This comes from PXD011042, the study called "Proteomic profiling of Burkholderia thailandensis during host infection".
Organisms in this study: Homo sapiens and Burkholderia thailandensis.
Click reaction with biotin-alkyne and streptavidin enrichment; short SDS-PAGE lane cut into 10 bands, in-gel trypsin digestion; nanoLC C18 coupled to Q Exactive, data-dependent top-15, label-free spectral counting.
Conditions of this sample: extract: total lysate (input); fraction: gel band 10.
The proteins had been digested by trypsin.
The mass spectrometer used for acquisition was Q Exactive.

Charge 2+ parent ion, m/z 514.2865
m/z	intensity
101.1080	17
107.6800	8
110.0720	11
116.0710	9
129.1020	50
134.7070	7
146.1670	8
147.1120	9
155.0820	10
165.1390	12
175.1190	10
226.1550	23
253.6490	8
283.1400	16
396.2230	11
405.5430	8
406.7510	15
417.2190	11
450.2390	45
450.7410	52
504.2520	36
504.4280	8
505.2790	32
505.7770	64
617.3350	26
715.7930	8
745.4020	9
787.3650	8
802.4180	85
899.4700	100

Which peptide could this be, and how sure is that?
KPGQLSGGQR [firm, 99%]

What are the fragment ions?
m/z 175.12: y1 +R
m/z 417.22: y4 +GGQ
m/z 504.25: y5 +S
m/z 617.34: y6 +L
m/z 745.40: y7 +Q
m/z 802.42: y8 +G
m/z 899.47: y9 +P
m/z 450.24: y9(2+)
m/z 226.16: b2 +KP
m/z 101.11: a1
m/z 505.28: p-H2O(2+)
m/z 505.78: p-NH3(2+)
m/z 155.08: internal PG
m/z 283.14: internal PGQ
m/z 396.22: internal PGQL

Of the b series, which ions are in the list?
b2.

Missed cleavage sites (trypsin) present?
Count: 0.

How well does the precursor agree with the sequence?
Calculation gives m/z 514.2858, hence an error of +1.4 ppm.

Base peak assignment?
The signal at m/z 899.4700 is annotated y9: the last 9 residues (PGQLSGGQR), charge 1+.